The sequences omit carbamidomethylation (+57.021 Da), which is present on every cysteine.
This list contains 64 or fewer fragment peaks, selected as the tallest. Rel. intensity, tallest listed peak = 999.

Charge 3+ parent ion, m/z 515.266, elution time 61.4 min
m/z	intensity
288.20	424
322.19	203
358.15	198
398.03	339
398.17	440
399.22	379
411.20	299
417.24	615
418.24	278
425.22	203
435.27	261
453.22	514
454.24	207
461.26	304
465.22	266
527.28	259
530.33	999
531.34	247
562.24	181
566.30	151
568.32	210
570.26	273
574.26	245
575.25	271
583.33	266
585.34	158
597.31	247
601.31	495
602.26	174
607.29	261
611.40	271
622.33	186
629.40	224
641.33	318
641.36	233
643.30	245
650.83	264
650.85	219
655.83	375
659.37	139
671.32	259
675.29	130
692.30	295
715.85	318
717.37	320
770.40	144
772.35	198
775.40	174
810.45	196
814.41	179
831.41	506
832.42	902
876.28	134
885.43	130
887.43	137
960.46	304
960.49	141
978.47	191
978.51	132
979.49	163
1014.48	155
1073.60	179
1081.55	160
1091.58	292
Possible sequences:
  LMAHLFGDELEIR (prob. 0.99)
PTMs: none | Theoretical neutral mass: 1542.7864 Da | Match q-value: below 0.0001 | Species: Homo sapiens | Order taken from the database: M2-H4, I12-R13
Ions assigned: y4 = 530.33, y3 = 417.24, b4 = 453.22, y7 = 831.41, y2 = 288.20, y11-H2O²⁺ = 641.33, y12²⁺ = 715.85, y9 = 1091.58, y5-H2O = 641.36, int AHL = 322.19, y7-NH3 = 814.41, b9 = 1014.48, b7 = 770.40, y8-H2O = 960.49, y5 = 659.37, y8 = 978.51, b8 = 885.43

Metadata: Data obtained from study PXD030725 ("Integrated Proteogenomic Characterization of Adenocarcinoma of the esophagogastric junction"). Species of origin: Homo sapiens. The sample: material: esophagogastric junction tissue. The sample was digested using trypsin. Acquired on autoflex.